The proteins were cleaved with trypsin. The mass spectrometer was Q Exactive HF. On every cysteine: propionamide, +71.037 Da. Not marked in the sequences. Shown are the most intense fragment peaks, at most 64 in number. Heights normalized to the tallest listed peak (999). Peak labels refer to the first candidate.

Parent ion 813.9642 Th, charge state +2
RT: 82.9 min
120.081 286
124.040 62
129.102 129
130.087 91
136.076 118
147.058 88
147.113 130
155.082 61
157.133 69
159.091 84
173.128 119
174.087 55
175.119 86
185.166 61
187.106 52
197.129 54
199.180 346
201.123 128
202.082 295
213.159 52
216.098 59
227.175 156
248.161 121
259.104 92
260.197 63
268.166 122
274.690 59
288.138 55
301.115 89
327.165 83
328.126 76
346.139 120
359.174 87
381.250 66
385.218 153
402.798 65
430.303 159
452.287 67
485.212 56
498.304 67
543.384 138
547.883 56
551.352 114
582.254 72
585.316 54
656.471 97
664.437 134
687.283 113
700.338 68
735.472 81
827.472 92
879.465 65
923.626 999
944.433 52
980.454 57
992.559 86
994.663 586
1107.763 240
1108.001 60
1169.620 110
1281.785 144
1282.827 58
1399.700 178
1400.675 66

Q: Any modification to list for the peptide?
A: Nope.

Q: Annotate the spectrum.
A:
* 923.63 = y9
* 994.66 = y10
* 199.18 = int II-CO
* 202.08 = b2
* 1107.76 = y11
* 430.30 = y4
* 227.18 = int II
* 1281.79 = y12
* 543.38 = y5
* 147.11 = y1
* 129.10 = y1-H2O
* 268.17 = int PAV
* 346.14 = b4
* 551.35 = int PAVIIG
* 687.28 = b7-NH3
* 656.47 = y6
* 259.10 = b3
* 130.09 = y1-NH3
* 359.17 = int CLA
* 328.13 = b4-H2O
* 381.25 = int PAVI
* 260.20 = y2
* 185.17 = int VI-CO
* 174.09 = a2
* 288.14 = int CL
* 213.16 = int VI

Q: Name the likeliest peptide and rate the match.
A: NSGSCLAPAVIIGLLK [99%]

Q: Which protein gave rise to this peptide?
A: D-3-phosphoglycerate dehydrogenase (PHGDH, Q5EAD2), residues 365 to 380.

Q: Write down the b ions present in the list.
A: b2, b3 and b4.